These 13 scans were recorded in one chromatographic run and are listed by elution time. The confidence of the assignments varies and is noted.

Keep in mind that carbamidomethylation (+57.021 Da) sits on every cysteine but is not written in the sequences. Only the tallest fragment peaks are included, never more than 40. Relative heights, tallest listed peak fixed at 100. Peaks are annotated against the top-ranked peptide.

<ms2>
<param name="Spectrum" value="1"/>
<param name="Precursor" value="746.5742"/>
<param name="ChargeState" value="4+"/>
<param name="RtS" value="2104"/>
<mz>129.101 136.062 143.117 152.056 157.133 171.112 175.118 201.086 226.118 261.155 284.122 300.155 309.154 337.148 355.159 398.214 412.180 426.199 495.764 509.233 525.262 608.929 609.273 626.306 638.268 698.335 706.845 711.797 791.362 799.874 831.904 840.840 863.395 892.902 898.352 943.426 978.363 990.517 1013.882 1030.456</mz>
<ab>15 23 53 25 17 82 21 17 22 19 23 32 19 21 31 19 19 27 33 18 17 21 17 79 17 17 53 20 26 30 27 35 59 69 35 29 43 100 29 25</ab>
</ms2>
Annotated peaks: [(261.16, "y2+ +NK"), (398.21, "y3+ +H"), (626.31, "y5+ +PM"), (990.52, "y9+"), (495.76, "y9++"), (171.11, "b2+ +VA"), (300.16, "b3+ +E"), (525.26, "b6+ +PGA"), (129.10, "y1-H2O+"), (799.87, "y15-H3PO4++"), (892.90, "y17-H3PO4++"), (943.43, "y18-H3PO4++"), (1030.46, "y20-H3PO4++"), (143.12, "a2+"), (201.09, "int(AE)"), (226.12, "int(PGA)"), (284.12, "int(EPG)"), (355.16, "int(AEPG)"), (426.20, "int(PGAEA)")]
Ranked matches: {"VAEPGAEATSSTGEES[Phospho]GSEHPPAVPMHNK": 0.55, "VAEPGAEATSSTGEESGS[Phospho]EHPPAVPMHNK": 0.35}

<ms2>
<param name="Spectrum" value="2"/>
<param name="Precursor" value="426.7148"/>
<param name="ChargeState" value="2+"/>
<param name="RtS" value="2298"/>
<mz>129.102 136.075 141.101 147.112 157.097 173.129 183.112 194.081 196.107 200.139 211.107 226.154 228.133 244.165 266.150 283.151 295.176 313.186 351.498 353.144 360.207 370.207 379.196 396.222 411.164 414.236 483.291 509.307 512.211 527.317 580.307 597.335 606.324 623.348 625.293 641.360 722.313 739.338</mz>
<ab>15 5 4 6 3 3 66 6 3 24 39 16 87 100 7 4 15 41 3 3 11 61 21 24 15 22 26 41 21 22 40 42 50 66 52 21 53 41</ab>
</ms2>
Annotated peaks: [(147.11, "y1+ +K"), (244.17, "y2+ +P"), (411.16, "y3+ +S[Phospho]"), (512.21, "y4+ +T"), (625.29, "y5+ +L"), (739.34, "y6+ +N"), (228.13, "b2+ +LN"), (129.10, "y1-H2O+"), (226.15, "y2-H2O+"), (313.19, "y3-H3PO4+"), (414.24, "y4-H3PO4+"), (527.32, "y5-H3PO4+"), (641.36, "y6-H3PO4+"), (722.31, "y6-NH3+"), (211.11, "b2-NH3+"), (200.14, "a2+")]
Ranked matches: {"LNLTS[Phospho]PK": 0.99}
Calculated mass: 851.4154 Da

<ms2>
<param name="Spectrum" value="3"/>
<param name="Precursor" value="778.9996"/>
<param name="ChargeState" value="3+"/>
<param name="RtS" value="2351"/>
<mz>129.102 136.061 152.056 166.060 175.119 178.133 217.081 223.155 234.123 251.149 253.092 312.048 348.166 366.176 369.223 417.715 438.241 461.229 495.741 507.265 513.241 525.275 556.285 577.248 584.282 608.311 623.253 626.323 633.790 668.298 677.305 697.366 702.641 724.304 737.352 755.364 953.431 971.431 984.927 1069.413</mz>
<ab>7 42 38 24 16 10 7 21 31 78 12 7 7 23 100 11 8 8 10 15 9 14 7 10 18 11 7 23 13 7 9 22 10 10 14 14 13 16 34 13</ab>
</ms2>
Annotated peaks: [(175.12, "y1+ +R"), (369.22, "y3+ +PP"), (623.25, "y5+ +SS[Phospho]"), (724.30, "y6+ +T"), (1069.41, "y9+ +SEE"), (251.15, "b2+ +LH"), (366.18, "b3+ +D"), (513.24, "b4+ +F"), (626.32, "b5+ +L"), (697.37, "b6+ +A"), (417.72, "b7++ +H"), (461.23, "b8++ +S"), (633.79, "b11++ +SEE"), (677.31, "b12++ +S"), (438.24, "y4-H3PO4+"), (525.28, "y5-H3PO4+"), (755.36, "y7-H3PO4+"), (971.43, "y9-H3PO4+"), (348.17, "b3-H2O+"), (608.31, "b5-H2O+"), (495.74, "b9-H2O++"), (668.30, "b12-H2O++"), (223.16, "a2+"), (217.08, "int(SE)"), (253.09, "int(HD)")]
Ranked matches: {"LHDFLAHSSEESEETSS[Phospho]PPR": 0.95}
Calculated mass: 2333.9801 Da

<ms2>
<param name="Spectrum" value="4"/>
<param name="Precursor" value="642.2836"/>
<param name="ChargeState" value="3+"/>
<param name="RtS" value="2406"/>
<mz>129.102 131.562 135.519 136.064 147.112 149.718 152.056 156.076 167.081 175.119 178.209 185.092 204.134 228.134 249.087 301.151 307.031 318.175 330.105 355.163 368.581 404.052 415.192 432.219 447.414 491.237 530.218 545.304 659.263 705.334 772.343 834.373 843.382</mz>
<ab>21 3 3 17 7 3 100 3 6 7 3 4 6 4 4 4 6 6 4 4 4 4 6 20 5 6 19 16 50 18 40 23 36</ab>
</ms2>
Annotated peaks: [(147.11, "y1+ +K"), (204.13, "y2+ +G"), (318.18, "y3+ +N"), (432.22, "y4+ +N"), (545.30, "y5+ +I"), (705.33, "y6+ +C"), (834.37, "y7+ +E"), (415.19, "b3+ +ERE"), (530.22, "b4+ +D"), (659.26, "b5+ +E"), (772.34, "b6+ +I"), (843.38, "b7+ +A"), (129.10, "y1-H2O+"), (301.15, "y3-NH3+"), (228.13, "int(IN)"), (249.09, "int(TM[Oxidation])")]
Ranked matches: {"EREDEIATM[Oxidation]ECINNGK": 0.99}
Calculated mass: 1923.8302 Da

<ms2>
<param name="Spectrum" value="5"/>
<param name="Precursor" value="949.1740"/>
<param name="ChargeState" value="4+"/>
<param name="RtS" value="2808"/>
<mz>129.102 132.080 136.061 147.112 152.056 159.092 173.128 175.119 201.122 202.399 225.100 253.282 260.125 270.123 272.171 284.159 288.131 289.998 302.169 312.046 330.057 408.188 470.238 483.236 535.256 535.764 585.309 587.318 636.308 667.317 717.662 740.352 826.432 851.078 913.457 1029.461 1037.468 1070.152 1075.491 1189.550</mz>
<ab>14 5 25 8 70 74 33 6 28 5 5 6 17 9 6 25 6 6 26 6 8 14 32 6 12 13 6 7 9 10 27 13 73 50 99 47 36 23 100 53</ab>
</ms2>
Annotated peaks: [(147.11, "y1+ +K"), (1189.55, "y10+"), (1075.49, "y19++"), (201.12, "b2+ +SL"), (302.17, "b3+ +T"), (129.10, "y1-H2O+"), (284.16, "b3-H2O+"), (470.24, "b4-H2O+"), (173.13, "a2+"), (260.13, "int(GTT)"), (159.09, "immonium W")]
Ranked matches: {"SLTWPPSGS[Phospho]PSHAGTTPPENGLSEHPCETEQINAK": 0.30, "SLTWPPSGSPSHAGTT[Phospho]PPENGLSEHPCETEQINAK": 0.10, "SLTWPPSGSPS[Phospho]HAGTTPPENGLSEHPCETEQINAK": 0.05, "SLTWPPS[Phospho]GSPSHAGTTPPENGLSEHPCETEQINAK": 0.05, "something unlisted": 0.50}

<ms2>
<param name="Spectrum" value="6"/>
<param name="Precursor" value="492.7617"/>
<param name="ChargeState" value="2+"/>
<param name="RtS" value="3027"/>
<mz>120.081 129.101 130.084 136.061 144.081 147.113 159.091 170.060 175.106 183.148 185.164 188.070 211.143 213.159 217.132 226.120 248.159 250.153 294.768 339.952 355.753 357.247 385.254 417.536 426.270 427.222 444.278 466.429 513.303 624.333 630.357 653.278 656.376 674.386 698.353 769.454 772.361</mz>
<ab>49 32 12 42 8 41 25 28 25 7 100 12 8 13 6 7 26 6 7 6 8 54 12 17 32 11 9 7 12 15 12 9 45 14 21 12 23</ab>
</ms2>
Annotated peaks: [(147.11, "y1+ +K"), (357.25, "y3+ +PI"), (772.36, "y6+ +FTS[Phospho]"), (213.16, "b2+ +VI"), (129.10, "y1-H2O+"), (130.08, "y1-NH3+"), (426.27, "y4-H3PO4+"), (674.39, "y6-H3PO4+"), (185.16, "a2+"), (183.15, "int(PI-CO)"), (211.14, "int(PI)"), (120.08, "immonium F")]
Ranked matches: {"VIFTS[Phospho]PIK": 0.80, "VIFT[Phospho]SPIK": 0.15}

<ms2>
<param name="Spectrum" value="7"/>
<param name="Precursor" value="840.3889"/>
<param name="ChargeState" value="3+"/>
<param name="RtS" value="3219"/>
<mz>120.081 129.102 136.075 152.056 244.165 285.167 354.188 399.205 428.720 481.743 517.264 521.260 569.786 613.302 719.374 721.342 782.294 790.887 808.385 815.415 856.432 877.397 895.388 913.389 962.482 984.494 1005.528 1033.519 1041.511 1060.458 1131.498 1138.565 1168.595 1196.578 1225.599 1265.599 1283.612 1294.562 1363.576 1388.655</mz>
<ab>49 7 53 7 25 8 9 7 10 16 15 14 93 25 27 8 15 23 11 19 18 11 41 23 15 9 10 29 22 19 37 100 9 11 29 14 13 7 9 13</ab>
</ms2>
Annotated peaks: [(244.17, "y2+ +PK"), (719.37, "y7+"), (856.43, "y8+ +H"), (428.72, "y8++"), (984.49, "y10+ +GA"), (1041.51, "y11+ +G"), (521.26, "y11++"), (1138.57, "y12+ +P"), (569.79, "y12++"), (1225.60, "y13+ +S"), (613.30, "y13++"), (1388.66, "y14+ +Y"), (285.17, "b2+ +RQ"), (913.39, "b8+"), (1060.46, "b9+ +F"), (1131.50, "b10+ +A"), (1294.56, "b11+ +Y"), (129.10, "y1-H2O+"), (721.34, "y15-H2O++"), (354.19, "b3-H3PO4+"), (782.29, "b7-H2O+"), (815.42, "b8-H3PO4+"), (895.39, "b8-H2O+"), (962.48, "b9-H3PO4+"), (481.74, "b9-H3PO4++"), (1033.52, "b10-H3PO4+"), (517.26, "b10-H3PO4++"), (1196.58, "b11-H3PO4+"), (1283.61, "b12-H3PO4+"), (1363.58, "b12-H2O+"), (120.08, "immonium F"), (136.08, "immonium Y")]
Ranked matches: {"RQS[Phospho]FGGSLFAYSPGGAHGMLSSPK": 0.95}
Calculated mass: 2518.1464 Da

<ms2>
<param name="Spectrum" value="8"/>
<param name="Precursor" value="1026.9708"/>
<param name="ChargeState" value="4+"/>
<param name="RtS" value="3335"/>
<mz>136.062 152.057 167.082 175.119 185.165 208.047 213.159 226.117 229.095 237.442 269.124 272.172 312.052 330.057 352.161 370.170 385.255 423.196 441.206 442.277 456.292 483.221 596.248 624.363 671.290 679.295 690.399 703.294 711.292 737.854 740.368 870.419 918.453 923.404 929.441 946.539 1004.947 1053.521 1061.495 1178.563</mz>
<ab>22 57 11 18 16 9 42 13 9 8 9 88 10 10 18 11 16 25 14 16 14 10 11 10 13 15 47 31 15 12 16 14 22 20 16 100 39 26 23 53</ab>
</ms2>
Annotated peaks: -
Ranked matches: no reliable match

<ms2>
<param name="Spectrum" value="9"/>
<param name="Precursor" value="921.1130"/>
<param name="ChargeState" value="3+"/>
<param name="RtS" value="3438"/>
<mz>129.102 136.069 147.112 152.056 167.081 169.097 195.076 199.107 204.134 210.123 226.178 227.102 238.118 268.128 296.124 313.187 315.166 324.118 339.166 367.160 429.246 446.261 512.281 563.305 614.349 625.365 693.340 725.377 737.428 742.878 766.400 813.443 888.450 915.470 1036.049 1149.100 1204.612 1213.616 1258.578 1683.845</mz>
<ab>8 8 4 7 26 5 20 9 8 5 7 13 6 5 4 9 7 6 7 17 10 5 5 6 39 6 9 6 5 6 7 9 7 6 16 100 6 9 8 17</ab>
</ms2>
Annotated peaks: [(147.11, "y1+ +K"), (204.13, "y2+ +G"), (446.26, "y4+ +LE"), (614.35, "y6+ +PA"), (813.44, "y8+ +AQ"), (915.47, "y16++"), (1036.05, "y18++ +LQ"), (1149.10, "y20++ +PE"), (1213.62, "y21++ +E"), (129.10, "y1-H2O+"), (315.17, "y3-H2O+"), (725.38, "y7-NH3+"), (512.28, "y10-H2O++"), (1204.61, "y21-H2O++"), (238.12, "b3-H3PO4+"), (367.16, "b4-H3PO4+"), (888.45, "prec-H3PO4+++"), (169.10, "int(PA)"), (199.11, "int(PE-CO)"), (227.10, "int(PE)"), (737.43, "int(PELQLR)")]
Ranked matches: {"AS[Phospho]PEPELQLRPYQMEVAQPALEGK": 0.90}
Calculated mass: 2760.3194 Da

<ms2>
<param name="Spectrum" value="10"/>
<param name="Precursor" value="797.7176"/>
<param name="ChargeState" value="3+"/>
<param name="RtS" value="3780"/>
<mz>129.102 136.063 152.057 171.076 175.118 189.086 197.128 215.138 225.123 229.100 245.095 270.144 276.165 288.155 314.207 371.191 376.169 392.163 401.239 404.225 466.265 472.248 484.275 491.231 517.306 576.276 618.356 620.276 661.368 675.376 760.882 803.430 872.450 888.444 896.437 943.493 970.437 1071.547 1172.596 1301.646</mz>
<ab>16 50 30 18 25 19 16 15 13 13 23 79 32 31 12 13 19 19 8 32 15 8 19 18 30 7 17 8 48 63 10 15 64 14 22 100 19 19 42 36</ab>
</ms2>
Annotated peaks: [(175.12, "y1+ +R"), (276.17, "y2+ +T"), (404.23, "y3+ +Q"), (517.31, "y4+ +L"), (618.36, "y5+ +T"), (675.38, "y6+ +G"), (803.43, "y7+ +Q"), (970.44, "y8+ +S[Phospho]"), (189.09, "b2+ +ST"), (288.16, "b3+ +V"), (401.24, "b4+ +L"), (872.45, "y8-H3PO4+"), (943.49, "y9-H3PO4+"), (472.25, "y9-H3PO4++"), (1071.55, "y10-H3PO4+"), (1172.60, "y11-H3PO4+"), (1301.65, "y12-H3PO4+"), (896.44, "y16-H3PO4++"), (171.08, "b2-H2O+"), (270.14, "b3-H2O+"), (484.28, "b5-H2O+"), (197.13, "int(LT-H2O)"), (215.14, "int(LT)"), (245.10, "int(PM[Oxidation])"), (314.21, "int(TVL)"), (392.16, "int(PM[Oxidation]F)"), (491.23, "int(PM[Oxidation]FV)"), (620.28, "int(PM[Oxidation]FVE)")]
Ranked matches: {"STVLTPM[Oxidation]FVETQAS[Phospho]QGTLQTR": 0.90}
Calculated mass: 2390.1189 Da

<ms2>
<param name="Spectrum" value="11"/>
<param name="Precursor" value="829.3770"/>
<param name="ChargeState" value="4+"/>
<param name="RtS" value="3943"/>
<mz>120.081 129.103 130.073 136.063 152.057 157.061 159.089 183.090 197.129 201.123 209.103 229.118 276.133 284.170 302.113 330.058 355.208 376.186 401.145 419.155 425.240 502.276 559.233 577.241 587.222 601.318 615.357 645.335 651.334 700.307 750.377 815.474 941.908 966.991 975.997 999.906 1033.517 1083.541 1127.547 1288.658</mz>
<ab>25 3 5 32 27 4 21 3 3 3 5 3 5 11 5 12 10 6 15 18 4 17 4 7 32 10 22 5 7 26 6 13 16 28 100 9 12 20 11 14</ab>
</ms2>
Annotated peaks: [(284.17, "y2+ +HK"), (355.21, "y3+ +A"), (502.28, "y4+ +F"), (615.36, "y5+ +L"), (815.47, "y7+ +SL"), (601.32, "y11++"), (1288.66, "y12+ +S"), (976.00, "y18++"), (1033.52, "y19++ +D"), (1127.55, "y21++ +ST"), (129.10, "y1-H2O+"), (966.99, "y18-H2O++"), (157.06, "b2-H3PO4+"), (419.16, "b4-H3PO4+"), (201.12, "int(SL)"), (209.10, "int(AH)"), (302.11, "int(DW)"), (425.24, "int(DPLV)"), (120.08, "immonium F")]
Ranked matches: {"SS[Phospho]FDWLTGSSTDPLVDHTSPSSDSLLFAHK": 0.50, "S[Phospho]SFDWLTGSSTDPLVDHTSPSSDSLLFAHK": 0.30, "something unlisted": 0.20}

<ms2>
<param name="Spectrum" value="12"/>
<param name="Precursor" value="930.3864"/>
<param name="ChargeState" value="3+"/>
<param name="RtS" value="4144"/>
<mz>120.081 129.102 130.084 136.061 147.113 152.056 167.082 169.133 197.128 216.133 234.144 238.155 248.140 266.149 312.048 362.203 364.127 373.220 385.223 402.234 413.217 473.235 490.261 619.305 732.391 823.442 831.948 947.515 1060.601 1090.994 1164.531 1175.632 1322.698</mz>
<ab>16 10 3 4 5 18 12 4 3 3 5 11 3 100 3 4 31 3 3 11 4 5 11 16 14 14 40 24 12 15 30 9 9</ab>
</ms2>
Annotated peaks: [(147.11, "y1+ +K"), (234.14, "y2+ +S"), (362.20, "y3+ +Q"), (490.26, "y4+ +Q"), (619.31, "y5+ +E"), (732.39, "y6+ +L"), (947.52, "y8+ +SK"), (1060.60, "y9+ +I"), (1175.63, "y10+ +D"), (1322.70, "y11+ +F"), (364.13, "b3+ +S[Phospho]PV"), (129.10, "y1-H2O+"), (130.08, "y1-NH3+"), (216.13, "y2-H2O+"), (473.24, "y4-NH3+"), (1090.99, "y19-H3PO4++"), (1164.53, "y20-H3PO4++"), (167.08, "b2-H3PO4+"), (266.15, "b3-H3PO4+"), (413.22, "b4-H3PO4+"), (169.13, "int(PV-CO)"), (197.13, "int(PV)"), (120.08, "immonium F")]
Ranked matches: {"S[Phospho]PVFSDEDS[Phospho]DLDFDISKLEQQSK": 0.65, "S[Phospho]PVFS[Phospho]DEDSDLDFDISKLEQQSK": 0.35}

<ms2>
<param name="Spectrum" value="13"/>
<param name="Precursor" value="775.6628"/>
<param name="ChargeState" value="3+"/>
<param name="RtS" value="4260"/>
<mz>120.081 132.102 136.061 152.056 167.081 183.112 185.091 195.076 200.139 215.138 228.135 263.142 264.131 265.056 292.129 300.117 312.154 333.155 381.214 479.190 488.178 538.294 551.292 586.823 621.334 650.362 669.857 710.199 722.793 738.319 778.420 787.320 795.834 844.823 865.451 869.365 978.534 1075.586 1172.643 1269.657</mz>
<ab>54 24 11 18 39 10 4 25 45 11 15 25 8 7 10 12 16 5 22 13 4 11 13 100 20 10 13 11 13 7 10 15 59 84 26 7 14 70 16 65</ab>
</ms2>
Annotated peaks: [(132.10, "y1+ +L"), (263.14, "y2+ +M"), (228.14, "b2+ +NL"), (200.14, "a2+"), (120.08, "immonium F")]
Ranked matches: {"NLPSDS[Phospho]QDLGQHGLEEDFML": 0.35, "NLPS[Phospho]DSQDLGQHGLEEDFML": 0.25, "something unlisted": 0.40}

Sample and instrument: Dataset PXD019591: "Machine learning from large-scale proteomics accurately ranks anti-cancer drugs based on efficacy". Taxonomy: Homo sapiens. Sample conditions: material: cancer cell line. Digested with trypsin. Analysis was carried out on Q Exactive Plus.